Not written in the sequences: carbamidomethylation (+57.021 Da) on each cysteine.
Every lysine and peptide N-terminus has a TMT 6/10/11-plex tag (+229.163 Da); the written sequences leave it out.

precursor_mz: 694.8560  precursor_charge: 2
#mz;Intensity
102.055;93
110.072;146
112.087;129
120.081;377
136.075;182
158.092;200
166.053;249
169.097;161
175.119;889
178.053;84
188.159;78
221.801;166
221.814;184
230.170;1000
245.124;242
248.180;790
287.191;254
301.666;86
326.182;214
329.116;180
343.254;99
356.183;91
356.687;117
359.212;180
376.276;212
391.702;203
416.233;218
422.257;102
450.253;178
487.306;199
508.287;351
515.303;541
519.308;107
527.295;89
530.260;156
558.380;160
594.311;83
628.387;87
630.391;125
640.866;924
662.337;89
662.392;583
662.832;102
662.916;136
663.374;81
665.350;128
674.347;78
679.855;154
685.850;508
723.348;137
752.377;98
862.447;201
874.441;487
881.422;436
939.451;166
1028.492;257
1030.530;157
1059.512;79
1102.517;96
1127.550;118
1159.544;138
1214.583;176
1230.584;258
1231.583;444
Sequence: GYGSSAEFVSR, almost certain
Elemental formula: C58[13C]4H94N15[15N]O20
Theoretical neutral mass: 1387.6935 Da
Error: +2.9 ppm
Share of listed intensity explained: 39%
Bonds covered: 8 of 10
Measured neutral mass: 1387.697 Da
Residues whose order the peaks leave open: G3-S4, S5-A6
Fragment ions: 175.119 y1, 508.287 y4, 939.451 y9, 1102.517 y10, 287.191 b1, 450.253 b2, 594.311 b4, 752.377 b6, 881.422 b7, 1028.492 b8, 1127.550 b9, 1214.583 b10, 158.092 y1-NH3, 245.124 y2-NH3, 422.257 a2, 685.850 precursor-H2O^2+, 102.055 imm E, 112.087 imm R-NH3, 120.081 imm F, 136.075 imm Y, 230.170 tag ion

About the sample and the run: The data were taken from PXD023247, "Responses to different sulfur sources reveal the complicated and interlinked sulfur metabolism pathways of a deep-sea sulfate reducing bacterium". Source species: Oceanidesulfovibrio marinus. enzyme=trypsin. MS2 spectra: HCD, acquired on Q Exactive Plus.